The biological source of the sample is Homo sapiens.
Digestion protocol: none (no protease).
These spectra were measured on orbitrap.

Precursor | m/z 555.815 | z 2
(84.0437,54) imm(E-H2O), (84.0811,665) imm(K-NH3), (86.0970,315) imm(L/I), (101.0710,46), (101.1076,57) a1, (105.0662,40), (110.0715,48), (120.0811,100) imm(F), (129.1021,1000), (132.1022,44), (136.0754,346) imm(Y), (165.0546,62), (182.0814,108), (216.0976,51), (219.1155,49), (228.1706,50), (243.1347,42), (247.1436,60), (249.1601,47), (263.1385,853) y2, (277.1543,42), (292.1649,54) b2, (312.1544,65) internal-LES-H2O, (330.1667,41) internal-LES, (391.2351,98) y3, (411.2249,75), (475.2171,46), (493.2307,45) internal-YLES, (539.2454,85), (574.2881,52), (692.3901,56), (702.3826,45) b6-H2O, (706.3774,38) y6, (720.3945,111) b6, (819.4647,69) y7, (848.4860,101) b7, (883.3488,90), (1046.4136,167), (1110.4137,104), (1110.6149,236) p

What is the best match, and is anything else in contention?
  KYLESVKPF	0.99